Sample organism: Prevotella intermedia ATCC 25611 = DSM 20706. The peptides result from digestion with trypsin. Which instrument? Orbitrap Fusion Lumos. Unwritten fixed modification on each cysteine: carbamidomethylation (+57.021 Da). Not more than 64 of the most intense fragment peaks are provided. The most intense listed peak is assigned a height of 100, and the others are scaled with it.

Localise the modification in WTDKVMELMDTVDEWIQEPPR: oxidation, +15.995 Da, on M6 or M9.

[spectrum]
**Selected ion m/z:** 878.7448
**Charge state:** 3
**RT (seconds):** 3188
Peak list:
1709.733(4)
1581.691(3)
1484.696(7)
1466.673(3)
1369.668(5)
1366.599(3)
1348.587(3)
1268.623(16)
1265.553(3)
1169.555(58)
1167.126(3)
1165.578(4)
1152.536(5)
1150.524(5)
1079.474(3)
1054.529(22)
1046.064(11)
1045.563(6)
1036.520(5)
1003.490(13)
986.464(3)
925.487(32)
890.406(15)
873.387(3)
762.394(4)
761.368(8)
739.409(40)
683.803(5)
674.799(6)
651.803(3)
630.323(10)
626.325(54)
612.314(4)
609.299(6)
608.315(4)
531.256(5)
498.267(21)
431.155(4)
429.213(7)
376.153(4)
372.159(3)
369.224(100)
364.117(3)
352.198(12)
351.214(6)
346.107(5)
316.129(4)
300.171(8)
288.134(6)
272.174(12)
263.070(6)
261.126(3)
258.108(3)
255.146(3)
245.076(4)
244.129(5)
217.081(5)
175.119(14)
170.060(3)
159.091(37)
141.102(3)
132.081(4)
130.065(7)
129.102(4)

Ion(s) b6 at 761.368, b7 at 890.406 and b8 at 1003.490: match for M9, no match for M6. The site is M9, and the peptide is written WTDKVMELM(+15.99)DTVDEWIQEPPR.

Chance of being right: 99%
Ions assigned:
y3 369.22
y9 1169.56
y5 626.33
y6 739.41
W immonium 159.09
y7 925.49
y8 1054.53
y4 498.27
y10 1268.62
b7 890.41
y1 175.12
b8 1003.49
y3-NH3 352.20
y2 272.17
b5 630.32
internal WI 300.17
b6 761.37
y12 1484.70
internal EWI 429.21
y5-NH3 609.30
internal M(+15.99)D 263.07
b2 288.13
b11-H2O 2+ 674.80
y3-H2O 351.21
y8-H2O 1036.52
b4 531.26
internal DK 244.13
internal TD 217.08
internal M(+15.99)DT-H2O 346.11
b11 2+ 683.80
y9-NH3 1152.54
y11 1369.67
b9 1150.52
b14 1709.73
internal DEW 431.16
y5-H2O 608.32
internal EW 316.13
internal DE 245.08
internal LM(+15.99)D 376.15
b5-H2O 612.31
internal QE 258.11
b10 1265.55
y2-NH3 255.15
b7-NH3 873.39
internal LM(+15.99) 261.13
internal M(+15.99)DT 364.12
b8-NH3 986.46
b11 1366.60
b11-H2O 1348.59